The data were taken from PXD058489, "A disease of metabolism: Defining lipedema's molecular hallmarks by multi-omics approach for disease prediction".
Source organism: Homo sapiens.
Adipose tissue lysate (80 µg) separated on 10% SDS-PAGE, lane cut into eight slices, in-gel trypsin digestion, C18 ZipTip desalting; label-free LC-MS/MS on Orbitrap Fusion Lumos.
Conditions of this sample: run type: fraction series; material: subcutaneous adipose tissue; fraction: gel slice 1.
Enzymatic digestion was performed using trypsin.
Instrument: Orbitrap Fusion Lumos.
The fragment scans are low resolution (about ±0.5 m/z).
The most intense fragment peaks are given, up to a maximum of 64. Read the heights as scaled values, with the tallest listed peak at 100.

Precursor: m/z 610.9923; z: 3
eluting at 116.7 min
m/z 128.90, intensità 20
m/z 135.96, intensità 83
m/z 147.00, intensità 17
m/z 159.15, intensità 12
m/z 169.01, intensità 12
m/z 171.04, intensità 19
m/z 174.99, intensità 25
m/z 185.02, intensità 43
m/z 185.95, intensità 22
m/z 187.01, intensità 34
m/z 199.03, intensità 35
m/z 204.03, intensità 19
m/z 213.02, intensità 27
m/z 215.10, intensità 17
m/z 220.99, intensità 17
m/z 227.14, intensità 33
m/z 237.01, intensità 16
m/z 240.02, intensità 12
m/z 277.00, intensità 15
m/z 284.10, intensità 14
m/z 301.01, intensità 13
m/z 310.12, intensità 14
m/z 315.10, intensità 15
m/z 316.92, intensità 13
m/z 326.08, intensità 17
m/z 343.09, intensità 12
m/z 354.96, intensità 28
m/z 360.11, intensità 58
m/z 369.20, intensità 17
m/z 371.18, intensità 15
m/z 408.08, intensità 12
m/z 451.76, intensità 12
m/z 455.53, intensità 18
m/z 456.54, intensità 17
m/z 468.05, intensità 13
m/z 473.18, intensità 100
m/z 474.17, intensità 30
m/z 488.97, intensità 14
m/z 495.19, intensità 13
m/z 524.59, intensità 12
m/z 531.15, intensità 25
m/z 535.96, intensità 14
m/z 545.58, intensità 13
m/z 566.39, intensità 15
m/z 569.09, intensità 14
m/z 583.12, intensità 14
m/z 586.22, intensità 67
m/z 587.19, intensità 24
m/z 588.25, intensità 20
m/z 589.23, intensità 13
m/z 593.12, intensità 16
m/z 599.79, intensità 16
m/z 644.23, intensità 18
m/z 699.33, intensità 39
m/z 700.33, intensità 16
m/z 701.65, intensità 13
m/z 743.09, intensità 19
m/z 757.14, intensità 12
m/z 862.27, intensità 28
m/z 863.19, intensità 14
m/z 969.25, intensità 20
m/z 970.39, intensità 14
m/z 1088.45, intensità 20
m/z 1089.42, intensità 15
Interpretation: VIQGQ[Deamidated]TDPEYLLLGQR 0.55; alternatively VIQ[Deamidated]GQTDPEYLLLGQR 0.35
Protein's organism: Homo sapiens
Observed mass: 1829.955 Da
Matched peaks for the leading candidate: 135.96 imm. Y; 174.99 y1; 185.02 a2; 213.02 b2; 237.01 y4++; 343.09 y3-NH3; 360.11 y3; 473.18 y4; 474.17 y4 13C; 586.22 y5; 587.19 y5 13C; 699.33 y6; 700.33 y6 13C; 862.27 y7; 863.19 y7 13C; 969.25 b9; 970.39 b9 13C; 1088.45 y9; 1089.42 y9 13C